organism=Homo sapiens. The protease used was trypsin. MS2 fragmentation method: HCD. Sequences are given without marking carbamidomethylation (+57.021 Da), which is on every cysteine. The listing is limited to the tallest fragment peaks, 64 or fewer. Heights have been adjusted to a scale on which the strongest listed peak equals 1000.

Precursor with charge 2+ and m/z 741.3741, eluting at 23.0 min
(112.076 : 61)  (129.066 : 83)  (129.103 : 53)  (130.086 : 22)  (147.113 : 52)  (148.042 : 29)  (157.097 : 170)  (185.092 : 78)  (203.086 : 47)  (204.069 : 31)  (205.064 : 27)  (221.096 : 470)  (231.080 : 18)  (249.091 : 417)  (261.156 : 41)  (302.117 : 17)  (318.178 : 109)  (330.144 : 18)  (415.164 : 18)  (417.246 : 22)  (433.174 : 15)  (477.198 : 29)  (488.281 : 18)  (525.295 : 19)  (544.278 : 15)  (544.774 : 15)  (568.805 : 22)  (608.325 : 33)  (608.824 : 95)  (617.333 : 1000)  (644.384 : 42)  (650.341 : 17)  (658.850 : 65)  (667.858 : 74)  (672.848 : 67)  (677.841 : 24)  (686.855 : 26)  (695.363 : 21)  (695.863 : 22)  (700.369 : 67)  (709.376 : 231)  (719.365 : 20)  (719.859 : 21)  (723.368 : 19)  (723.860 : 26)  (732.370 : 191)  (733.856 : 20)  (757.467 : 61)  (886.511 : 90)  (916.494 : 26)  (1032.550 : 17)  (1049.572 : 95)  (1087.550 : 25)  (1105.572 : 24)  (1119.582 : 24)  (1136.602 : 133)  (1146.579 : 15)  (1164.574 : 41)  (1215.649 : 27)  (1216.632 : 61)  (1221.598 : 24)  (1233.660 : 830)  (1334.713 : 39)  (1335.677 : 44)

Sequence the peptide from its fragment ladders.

Precursor (2+) at m/z 741.3741: neutral mass 1480.734 Da.

From a start of water plus a proton (19.018), the y ions read from the C-terminal end:
y1 147.113: +128.095 = K
y2 261.156: +114.043 = N
y3 318.178: +57.022 = G
y4 417.246: +99.068 = V
y5 488.281: +71.035 = A
y6 644.384: +156.103 = R
y7 757.467: +113.083 = L/I
y8 886.511: +129.044 = E
y9 1049.572: +163.061 = Y
y10 1136.602: +87.030 = S
y11 1233.660: +97.058 = P
y12 1334.713: +101.053 = T
Delta (MH+ - last y): 147.03 = M(+15.99)

b series, N-terminal end first, starting from the mass of a proton (1.007):
b2 249.091: +248.084 = a gap consistent with M(+15.99) + T
b4 433.174: +184.083 = a gap consistent with P + S
b 1164.574: +731.400 = residues not identified by this step
b 1221.598: +57.024 = G
Last b ion to MH+ minus water: 242.13 = a gap consistent with E + L/I, or K + N

This spectrum was matched to M[Oxidation]TPSYEIRAVGNK, which has a computed mass of 1480.734 Da. These steps cannot tell L from I.

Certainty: high
Fragment ions: [(617.333, "y11(2+)"), (1233.660, "y11"), (221.096, "a2"), (249.091, "b2"), (709.376, "parent-CH4SO(2+)"), (732.370, "parent-H2O(2+)"), (157.097, "internal-VG"), (1136.602, "y10"), (318.178, "y3"), (608.824, "y11-NH3(2+)"), (1049.572, "y9"), (886.511, "y8"), (185.092, "b2-CH4SO"), (667.858, "y12(2+)"), (658.850, "y12-H2O(2+)"), (1216.632, "y11-NH3"), (757.467, "y7"), (129.103, "y1-H2O"), (147.113, "y1"), (644.384, "y6"), (261.156, "y2"), (1164.574, "b10"), (1334.713, "y12"), (608.325, "y11-H2O(2+)"), (477.198, "internal-PSYE"), (1215.649, "y11-H2O"), (1119.582, "y10-NH3"), (1221.598, "b11"), (568.805, "y10(2+)"), (417.246, "y4"), (130.086, "y1-NH3"), (525.295, "y9(2+)"), (488.281, "y5"), (415.164, "b4-H2O"), (231.080, "b2-H2O"), (1032.550, "y9-NH3"), (433.174, "b4")]